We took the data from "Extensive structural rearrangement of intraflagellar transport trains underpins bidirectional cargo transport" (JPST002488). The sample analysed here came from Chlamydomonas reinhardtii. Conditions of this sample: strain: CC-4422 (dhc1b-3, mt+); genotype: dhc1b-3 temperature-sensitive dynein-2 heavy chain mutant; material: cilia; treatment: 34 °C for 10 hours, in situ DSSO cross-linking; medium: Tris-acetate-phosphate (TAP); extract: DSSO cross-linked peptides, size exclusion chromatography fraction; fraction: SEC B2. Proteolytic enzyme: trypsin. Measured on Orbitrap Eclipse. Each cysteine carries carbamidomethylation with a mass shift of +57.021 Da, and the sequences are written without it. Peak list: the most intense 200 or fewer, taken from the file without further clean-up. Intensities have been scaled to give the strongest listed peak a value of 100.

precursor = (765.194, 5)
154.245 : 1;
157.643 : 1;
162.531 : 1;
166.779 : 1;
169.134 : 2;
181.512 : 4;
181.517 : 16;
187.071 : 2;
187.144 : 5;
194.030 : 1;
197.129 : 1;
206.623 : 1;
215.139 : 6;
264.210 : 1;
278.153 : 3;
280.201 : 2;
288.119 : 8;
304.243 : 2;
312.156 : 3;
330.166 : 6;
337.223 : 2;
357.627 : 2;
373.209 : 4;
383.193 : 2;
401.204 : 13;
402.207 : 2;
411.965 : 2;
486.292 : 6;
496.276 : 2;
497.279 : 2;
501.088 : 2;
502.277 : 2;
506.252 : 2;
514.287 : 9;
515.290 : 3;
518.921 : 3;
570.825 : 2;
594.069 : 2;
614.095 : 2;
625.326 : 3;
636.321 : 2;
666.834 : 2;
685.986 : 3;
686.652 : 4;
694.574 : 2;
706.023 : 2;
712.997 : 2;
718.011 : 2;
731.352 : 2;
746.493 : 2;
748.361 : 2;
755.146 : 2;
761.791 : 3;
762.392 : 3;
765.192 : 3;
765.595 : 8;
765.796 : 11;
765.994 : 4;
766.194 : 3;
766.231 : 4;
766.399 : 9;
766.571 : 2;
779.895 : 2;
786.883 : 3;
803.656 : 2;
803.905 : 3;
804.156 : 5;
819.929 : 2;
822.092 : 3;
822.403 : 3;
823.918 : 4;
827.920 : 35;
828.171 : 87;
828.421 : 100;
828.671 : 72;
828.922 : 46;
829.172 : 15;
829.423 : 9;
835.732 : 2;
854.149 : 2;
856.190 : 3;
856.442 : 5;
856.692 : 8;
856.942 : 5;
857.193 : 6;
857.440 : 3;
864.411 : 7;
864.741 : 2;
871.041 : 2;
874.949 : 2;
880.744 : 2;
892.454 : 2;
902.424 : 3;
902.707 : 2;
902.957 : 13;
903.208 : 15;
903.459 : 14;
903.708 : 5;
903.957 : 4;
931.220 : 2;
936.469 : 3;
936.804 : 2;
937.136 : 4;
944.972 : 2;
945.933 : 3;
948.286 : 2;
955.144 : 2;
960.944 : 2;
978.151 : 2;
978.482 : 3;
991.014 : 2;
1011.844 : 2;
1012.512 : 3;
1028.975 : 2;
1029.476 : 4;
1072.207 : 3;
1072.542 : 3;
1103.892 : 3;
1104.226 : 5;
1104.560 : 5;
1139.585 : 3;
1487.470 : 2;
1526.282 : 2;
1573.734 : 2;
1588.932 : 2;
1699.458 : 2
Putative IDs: {"LTDALPPGLHPELVSLLHDCLAEAPSARPDMGAVMK": "90%"}
PTMs: only the fixed ones | Matched intensity: 11% | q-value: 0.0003 | Observed mass: 3820.934 Da
Marked peaks: 401.204 (b(4)); 514.287 (b(5)); 215.139 (b(2)); 486.292 (a(5)); 330.166 (b(3)); 187.144 (a(2)); 937.136 (y(26)^3 2nd isotope); 373.209 (a(4)); 761.791 (precursor-17^5); 765.192 (precursor^5); 685.986 (y(19)^3); 902.424 (y(17)^2); 278.153 (y(2)); 515.290 (b(5) isotope); 312.156 (b(3)-18); 936.469 (y(26)^3); 936.804 (y(26)^3 isotope); 383.193 (b(4)-18); 402.207 (b(4) isotope); 496.276 (b(5)-18); 636.321 (y(6)); 197.129 (b(2)-18)